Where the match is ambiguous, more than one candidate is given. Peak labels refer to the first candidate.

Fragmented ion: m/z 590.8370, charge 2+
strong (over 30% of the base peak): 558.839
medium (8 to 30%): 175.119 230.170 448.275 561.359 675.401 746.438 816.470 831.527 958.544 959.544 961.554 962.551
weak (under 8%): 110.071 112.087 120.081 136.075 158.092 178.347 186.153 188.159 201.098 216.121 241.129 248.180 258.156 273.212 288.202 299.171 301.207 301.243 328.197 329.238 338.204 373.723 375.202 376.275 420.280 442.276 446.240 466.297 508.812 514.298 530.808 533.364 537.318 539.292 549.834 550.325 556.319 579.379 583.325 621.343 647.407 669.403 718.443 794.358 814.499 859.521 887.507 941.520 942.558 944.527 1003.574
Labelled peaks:
* 558.839 = precursor-CH4SO(2+)
* 746.438 = b5
* 675.401 = b4
* 230.170 = intact tag
* 175.119 = y1
* 448.275 = b2
* 561.359 = b3
* 831.527 = a6
* 816.470 = y7-CH4SO
* 301.207 = b1
* 859.521 = b6
* 718.443 = a5
* 647.407 = a4
* 273.212 = a1
* 158.092 = y1-NH3
* 120.081 = F immonium
* 420.280 = a2
* 669.403 = y6-CH4SO
* 556.319 = y5-CH4SO
* 258.156 = y2-CH4SO
* 299.171 = internal LNA
* 442.276 = y4-CH4SO
* 942.558 = b7-CH4SO
* 112.087 = R-NH3 immonium
* 533.364 = a3
* 446.240 = internal FLNA
* 375.202 = internal FLN
ID: [+229.1629]-AFLNAIM[+15.9949]R (99%)
Molecular formula: C50[13C]4H90N13[15N]O13S
Mass error: -3.6 ppm
Bond coverage: 7 of 7
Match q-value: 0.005
Precursor neutral mass: 1179.659 Da
Order not fixed by the main ion series: none

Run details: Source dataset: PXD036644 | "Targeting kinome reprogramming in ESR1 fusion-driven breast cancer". Species in the dataset: Homo sapiens and Mus musculus. Proteolysis was carried out with trypsin. Mass spectrometer: LTQ Orbitrap. Fragmentation method: HCD.